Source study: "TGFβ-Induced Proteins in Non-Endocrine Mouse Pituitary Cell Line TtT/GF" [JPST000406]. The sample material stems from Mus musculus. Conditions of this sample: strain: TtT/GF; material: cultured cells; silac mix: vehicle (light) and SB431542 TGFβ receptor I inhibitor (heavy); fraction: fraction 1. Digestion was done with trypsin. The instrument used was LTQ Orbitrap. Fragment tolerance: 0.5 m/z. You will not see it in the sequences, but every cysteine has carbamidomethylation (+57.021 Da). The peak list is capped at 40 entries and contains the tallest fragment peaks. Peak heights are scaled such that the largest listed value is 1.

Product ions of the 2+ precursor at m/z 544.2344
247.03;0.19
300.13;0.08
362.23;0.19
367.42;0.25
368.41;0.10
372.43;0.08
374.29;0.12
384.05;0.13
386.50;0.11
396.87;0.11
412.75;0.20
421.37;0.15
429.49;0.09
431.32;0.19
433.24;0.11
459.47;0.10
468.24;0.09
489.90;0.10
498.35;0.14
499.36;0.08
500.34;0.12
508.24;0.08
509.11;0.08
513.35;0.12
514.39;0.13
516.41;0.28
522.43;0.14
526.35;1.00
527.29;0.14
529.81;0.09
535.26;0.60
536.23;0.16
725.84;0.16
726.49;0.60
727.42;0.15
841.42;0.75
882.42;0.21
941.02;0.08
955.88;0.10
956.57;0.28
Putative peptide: MDDPDFWR[Label:13C(6)] (confident)
PTMs: a heavy SILAC label on R8
Elemental formula: C42[13C]6H64N12O15S
Monoisotopic mass: 1086.4536 Da
Explained intensity: 42%
Backbone bonds with an ion: 5 of 7
Protein's organism: Mus musculus
Stretches of unproven order: P4-D5, W7-R8
Fragment assignments: 367.42 y(2); 514.39 y(3); 726.49 y(5); 841.42 y(6); 421.37 y(6)++; 956.57 y(7); 247.03 b(2); 362.23 b(3); 535.26 p-H2O++; 727.42 y(5) 13C